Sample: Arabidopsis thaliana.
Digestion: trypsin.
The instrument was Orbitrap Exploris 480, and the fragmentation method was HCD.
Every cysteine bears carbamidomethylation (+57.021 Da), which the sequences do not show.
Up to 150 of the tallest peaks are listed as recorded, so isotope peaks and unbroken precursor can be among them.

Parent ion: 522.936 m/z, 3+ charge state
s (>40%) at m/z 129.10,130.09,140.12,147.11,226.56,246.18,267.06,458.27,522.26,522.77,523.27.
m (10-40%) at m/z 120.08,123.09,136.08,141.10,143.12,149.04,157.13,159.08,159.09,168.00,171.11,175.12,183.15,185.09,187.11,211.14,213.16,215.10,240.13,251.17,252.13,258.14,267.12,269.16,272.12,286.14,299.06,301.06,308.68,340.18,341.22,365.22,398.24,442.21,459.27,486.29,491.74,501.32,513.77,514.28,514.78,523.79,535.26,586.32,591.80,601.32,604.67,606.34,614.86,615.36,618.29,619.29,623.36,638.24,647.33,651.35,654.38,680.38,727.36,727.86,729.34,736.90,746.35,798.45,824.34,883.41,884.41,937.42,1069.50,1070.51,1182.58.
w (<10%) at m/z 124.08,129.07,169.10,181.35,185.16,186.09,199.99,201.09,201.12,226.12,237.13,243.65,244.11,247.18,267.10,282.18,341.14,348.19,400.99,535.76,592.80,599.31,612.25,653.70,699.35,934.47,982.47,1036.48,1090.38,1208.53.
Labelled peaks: y1-H2O 129.10 | y1 147.11 | y2 246.18 | y1-NH3 130.09 | b3 286.14 | b2 171.11 | int(GDV) 272.12 | y9 1069.50 | a2 143.12 | y7 883.41 | y9 M+1 1070.51 | a3 258.14 | y7 M+1 884.41 | y5 618.29 | y6 746.35 | y13 2+ M+1 727.86 | y10 1182.58 | y13 2+ 727.36 | y9 2+ 535.26 | y10 2+ 591.80 | y7 2+ 442.21 | y8 2+ 491.74 | y5 M+1 619.29 | y8 982.47 | y9 2+ M+1 535.76 | y2 M+1 247.18
Sequence: LGDVISVHQCPDVK
Estimated confidence: confident, 99%
Mods: only the fixed ones
Backbone bonds with an ion: 11 of 13
Order not fixed by the main ion series: C10-D12